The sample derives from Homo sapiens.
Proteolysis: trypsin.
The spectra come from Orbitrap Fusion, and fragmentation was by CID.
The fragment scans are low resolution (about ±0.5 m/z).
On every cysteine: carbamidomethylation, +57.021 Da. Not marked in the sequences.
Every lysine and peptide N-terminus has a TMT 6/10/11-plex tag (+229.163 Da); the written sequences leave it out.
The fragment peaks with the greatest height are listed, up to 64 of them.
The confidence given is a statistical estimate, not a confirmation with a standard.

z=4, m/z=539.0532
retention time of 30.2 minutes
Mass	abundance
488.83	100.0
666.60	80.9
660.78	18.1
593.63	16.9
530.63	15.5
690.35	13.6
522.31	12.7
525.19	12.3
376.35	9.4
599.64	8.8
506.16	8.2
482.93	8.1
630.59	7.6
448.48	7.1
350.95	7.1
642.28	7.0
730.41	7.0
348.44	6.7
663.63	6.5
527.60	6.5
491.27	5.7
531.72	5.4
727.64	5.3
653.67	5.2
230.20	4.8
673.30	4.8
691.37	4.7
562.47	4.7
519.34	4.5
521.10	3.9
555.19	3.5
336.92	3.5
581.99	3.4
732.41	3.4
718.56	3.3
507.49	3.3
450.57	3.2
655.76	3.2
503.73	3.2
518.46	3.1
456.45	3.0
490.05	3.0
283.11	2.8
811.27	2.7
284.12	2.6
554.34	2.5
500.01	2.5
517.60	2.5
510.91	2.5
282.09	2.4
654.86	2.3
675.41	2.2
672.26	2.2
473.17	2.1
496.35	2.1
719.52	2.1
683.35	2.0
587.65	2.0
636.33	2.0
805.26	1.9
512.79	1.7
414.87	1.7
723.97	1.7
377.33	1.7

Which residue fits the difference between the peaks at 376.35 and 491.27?
The gap is 114.92, which matches aspartate (D), residue mass 115.03.

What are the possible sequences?
RNAEQYKDQADK [confident]

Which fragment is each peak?
- y1+, 376.35
- y1+ isotope, 377.33
- b8+++, 488.83
- y2+, 491.27
- b11+++, 593.63
- y4+, 690.35
- y4+ isotope, 691.37

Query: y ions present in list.
y1, y2 and y4.

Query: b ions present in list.
b8 and b11.

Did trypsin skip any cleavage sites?
Missed cleavages: 2; C-terminal to R1 and K7.